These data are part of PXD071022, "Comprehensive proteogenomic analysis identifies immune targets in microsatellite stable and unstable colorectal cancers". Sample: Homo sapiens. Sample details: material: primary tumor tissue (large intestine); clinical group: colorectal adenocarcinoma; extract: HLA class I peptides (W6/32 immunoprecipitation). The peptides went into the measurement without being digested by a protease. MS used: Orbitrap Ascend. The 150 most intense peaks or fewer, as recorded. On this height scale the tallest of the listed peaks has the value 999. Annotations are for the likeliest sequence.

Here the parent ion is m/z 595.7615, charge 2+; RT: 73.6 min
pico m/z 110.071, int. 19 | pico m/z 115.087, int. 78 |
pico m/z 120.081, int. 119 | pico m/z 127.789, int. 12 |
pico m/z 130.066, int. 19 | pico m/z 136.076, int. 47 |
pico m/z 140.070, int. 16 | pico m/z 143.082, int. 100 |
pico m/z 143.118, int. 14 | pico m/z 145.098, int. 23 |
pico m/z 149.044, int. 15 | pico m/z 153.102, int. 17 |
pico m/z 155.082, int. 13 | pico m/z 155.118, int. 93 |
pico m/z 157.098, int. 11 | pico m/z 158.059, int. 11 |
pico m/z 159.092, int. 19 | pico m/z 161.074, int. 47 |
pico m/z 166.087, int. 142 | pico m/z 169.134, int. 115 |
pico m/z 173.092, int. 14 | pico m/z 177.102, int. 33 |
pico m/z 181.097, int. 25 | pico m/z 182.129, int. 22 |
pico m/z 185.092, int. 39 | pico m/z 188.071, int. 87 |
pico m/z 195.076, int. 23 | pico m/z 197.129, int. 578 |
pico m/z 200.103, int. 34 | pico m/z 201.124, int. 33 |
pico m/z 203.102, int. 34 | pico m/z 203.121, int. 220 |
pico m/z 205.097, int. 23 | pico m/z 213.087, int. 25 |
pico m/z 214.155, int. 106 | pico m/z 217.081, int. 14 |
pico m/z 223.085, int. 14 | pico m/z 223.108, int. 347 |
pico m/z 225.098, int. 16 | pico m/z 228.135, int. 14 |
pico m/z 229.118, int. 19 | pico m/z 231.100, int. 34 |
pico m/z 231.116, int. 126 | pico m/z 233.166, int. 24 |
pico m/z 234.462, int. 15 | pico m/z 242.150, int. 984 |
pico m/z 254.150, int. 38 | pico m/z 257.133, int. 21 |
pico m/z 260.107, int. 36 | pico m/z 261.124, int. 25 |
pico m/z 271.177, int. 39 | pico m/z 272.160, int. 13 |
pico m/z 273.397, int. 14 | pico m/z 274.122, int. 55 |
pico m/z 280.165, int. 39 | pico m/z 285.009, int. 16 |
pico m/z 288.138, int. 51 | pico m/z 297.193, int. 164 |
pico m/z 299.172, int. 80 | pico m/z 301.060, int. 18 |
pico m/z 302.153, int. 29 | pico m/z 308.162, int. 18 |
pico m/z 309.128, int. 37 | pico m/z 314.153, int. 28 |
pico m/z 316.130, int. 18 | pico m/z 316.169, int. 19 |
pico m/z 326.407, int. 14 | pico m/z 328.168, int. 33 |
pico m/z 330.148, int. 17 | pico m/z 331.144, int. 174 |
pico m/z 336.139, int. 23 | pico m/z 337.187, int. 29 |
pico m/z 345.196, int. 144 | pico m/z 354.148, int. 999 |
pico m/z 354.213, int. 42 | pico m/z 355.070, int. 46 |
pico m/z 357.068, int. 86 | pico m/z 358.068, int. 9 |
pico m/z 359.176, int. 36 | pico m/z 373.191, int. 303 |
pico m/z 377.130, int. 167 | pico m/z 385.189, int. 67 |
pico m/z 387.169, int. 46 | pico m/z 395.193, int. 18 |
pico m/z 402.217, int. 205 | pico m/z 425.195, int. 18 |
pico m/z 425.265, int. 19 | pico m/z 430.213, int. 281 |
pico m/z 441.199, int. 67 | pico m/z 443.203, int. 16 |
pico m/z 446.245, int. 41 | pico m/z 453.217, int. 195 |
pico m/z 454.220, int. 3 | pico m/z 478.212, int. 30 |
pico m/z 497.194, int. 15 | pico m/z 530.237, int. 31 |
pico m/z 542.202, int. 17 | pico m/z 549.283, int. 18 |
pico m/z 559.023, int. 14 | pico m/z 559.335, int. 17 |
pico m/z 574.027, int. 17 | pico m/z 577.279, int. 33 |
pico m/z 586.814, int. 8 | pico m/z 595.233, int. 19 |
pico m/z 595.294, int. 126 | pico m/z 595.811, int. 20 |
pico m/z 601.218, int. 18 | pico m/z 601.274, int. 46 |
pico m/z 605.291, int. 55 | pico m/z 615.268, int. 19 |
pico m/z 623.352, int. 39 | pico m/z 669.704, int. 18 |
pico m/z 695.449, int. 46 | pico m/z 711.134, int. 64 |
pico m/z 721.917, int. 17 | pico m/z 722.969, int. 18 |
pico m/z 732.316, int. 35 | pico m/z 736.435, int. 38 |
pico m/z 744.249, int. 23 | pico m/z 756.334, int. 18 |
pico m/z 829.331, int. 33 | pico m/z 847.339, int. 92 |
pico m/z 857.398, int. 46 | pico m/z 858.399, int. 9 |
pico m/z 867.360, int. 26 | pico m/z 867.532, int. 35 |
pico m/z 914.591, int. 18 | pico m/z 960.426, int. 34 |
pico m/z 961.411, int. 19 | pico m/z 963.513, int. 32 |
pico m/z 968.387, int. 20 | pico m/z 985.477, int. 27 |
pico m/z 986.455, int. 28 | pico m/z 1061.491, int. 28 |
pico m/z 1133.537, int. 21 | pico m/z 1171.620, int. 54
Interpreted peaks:
847.339	y7
441.199	b4-H2O
288.138	y2-H2O
601.274	y5
732.316	y6
203.102	a2
231.100	b2
960.426	y8
829.331	y7-H2O
530.237	y4
867.360	b8-H2O
213.087	b2-H2O
205.097	y1
110.071	imm H
159.092	imm W
425.195	y3-H2O
443.203	y3
Top candidate: ETLDMASHTW [0.90]
Monoisotopic mass: 1189.5074 Da
Matched intensity: 7%
Bonds covered: 7 of 9
Observed mass: 1189.508 Da
Stretches of unproven order: E1-T2, H8-T9